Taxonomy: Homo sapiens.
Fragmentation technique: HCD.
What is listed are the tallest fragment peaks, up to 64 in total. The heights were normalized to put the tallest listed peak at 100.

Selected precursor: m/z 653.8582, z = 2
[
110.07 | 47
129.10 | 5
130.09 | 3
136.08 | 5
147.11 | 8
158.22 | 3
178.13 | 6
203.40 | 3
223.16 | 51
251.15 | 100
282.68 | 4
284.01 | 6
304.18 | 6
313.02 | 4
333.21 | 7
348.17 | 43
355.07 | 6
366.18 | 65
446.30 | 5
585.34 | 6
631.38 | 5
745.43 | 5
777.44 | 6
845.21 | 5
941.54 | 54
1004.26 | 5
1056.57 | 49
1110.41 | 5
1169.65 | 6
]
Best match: HLDPVNGQISVK (almost certain)
Mods: none; Chemical formula: C57H95N17O18; Calculated monoisotopic mass: 1305.7041 Da; Matched intensity: 88%; Bonds covered: 8 of 11; Source protein: Protocadherin alpha-3 (PCDHA3, Q9Y5H8); Position in protein: 294-305; Order not shown by the fragments: P4-V5, G7-Q8, S10-V11
Labelled peaks:
H immonium 110.07
y1-H2O 129.10
y1-NH3 130.09
y1 147.11
a2 223.16
b2 251.15
y3 333.21
b3-H2O 348.17
b3 366.18
y4 446.30
y11²⁺ 585.34
y6 631.38
y7 745.43
y9 941.54
y10 1056.57
y11 1169.65